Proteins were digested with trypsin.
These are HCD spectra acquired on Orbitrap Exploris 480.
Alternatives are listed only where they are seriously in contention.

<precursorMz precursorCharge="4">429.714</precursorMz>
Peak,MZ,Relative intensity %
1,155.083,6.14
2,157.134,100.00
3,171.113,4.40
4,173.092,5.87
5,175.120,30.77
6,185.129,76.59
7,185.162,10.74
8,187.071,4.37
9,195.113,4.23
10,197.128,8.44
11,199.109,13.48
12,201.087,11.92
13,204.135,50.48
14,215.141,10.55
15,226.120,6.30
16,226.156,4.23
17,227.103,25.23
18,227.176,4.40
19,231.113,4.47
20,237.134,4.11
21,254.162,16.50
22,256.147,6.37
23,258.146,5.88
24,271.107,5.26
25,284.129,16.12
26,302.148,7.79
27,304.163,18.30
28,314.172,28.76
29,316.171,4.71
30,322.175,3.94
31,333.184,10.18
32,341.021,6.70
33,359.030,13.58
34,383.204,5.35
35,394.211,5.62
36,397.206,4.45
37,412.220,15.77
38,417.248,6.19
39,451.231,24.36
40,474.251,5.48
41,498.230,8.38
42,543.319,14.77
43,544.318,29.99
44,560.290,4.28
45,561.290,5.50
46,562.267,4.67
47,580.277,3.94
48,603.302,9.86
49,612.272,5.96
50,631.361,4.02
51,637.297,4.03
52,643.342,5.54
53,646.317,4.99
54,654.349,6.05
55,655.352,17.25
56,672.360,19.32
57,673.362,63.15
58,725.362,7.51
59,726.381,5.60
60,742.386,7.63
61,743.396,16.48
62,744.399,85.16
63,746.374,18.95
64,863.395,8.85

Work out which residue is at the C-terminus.
The residue is arginine (R).

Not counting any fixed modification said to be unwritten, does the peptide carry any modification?
No reportable modification.

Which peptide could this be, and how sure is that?
RPEDNLKPEGEFER
P(correct): 99%

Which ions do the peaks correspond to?
y1 +R 175.120; y2 +E 304.163; y3 +F 451.231; y3^2 226.120; y4 +E 580.277; y5 +G 637.297; y7 +PE 863.395; b2 +RP 254.162; b3 +E 383.204; b4 +D 498.230; b5 +N 612.272; b6 +L 725.362; y4-H2O 562.267; b2-NH3 237.134